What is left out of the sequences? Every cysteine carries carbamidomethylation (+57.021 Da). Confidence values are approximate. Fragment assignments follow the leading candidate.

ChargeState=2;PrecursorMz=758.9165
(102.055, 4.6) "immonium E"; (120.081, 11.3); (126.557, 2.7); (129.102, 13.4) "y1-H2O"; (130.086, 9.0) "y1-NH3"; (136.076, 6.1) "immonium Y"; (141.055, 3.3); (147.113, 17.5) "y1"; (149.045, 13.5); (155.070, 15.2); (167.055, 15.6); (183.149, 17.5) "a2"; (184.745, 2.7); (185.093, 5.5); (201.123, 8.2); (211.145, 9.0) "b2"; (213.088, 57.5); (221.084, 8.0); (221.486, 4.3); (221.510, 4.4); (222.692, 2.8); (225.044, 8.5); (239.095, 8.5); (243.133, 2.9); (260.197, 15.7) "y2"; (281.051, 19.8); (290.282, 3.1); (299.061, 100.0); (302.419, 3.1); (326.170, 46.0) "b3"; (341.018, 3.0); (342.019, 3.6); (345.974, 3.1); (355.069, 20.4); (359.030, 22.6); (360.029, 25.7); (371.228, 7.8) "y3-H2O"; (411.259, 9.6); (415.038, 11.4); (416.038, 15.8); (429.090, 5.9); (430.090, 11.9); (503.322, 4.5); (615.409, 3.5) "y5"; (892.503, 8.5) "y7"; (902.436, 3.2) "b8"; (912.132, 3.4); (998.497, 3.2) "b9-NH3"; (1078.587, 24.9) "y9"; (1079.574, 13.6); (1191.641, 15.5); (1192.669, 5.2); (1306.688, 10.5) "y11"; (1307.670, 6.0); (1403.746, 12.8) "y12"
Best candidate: LPDIGENYLLELK (99%)
PTMs: none | Formula: C70H113N15O22 | Error: -0.0 ppm | Intensity explained: 31% | Cleavages seen: 8 of 12 | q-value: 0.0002 | Order not fixed by the main ion series: G5-E6, N7-Y8, L9-E11

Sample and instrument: The sample was digested using trypsin. Mass spectrometer: Orbitrap Fusion. Peaks come from MaxQuant's processed lists, in which most multiply charged fragments are given as 1+.